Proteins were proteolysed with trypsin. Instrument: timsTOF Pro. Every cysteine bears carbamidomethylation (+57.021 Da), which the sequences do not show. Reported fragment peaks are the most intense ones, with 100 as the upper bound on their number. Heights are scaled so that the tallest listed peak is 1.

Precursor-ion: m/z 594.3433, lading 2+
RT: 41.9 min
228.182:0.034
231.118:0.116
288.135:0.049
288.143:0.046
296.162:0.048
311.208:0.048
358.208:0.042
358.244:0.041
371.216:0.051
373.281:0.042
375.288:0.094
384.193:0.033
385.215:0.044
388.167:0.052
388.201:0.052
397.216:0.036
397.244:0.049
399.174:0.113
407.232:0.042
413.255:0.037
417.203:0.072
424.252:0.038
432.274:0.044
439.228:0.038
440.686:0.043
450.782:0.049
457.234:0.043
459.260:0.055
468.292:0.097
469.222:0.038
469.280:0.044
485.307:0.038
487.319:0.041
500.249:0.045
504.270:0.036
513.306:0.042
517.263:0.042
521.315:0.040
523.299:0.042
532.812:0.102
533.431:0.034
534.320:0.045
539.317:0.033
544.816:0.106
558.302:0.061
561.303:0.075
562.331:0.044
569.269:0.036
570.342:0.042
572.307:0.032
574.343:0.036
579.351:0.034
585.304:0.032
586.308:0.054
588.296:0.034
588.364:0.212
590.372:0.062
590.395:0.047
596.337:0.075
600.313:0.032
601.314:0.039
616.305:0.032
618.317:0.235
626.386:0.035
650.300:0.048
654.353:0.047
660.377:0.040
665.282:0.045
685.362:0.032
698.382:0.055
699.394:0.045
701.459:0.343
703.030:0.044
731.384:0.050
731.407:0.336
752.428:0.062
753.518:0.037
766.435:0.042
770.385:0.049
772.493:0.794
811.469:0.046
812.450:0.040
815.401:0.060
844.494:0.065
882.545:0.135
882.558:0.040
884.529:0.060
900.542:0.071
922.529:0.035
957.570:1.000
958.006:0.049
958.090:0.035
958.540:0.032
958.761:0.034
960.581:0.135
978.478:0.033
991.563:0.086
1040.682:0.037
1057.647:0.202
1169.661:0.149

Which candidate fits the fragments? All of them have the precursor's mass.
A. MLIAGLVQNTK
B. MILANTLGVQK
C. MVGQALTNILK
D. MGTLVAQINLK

(C)
The b and y ions that match come to 0 for A, 0 for B, 12 for C and 1 for D.

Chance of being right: 99%
Interpreted peaks: y3 (373.281) | y4 (487.319) | y5 (588.364) | y6 (701.459) | y7 (772.493) | y8 (900.542) | y8^2 (450.782) | y9 (957.570) | b2 (231.118) | b3 (288.135) | b6 (600.313) | b8 (815.401) | y8-H2O (882.545) | b4-NH3 (399.174) | b5-H2O (469.222)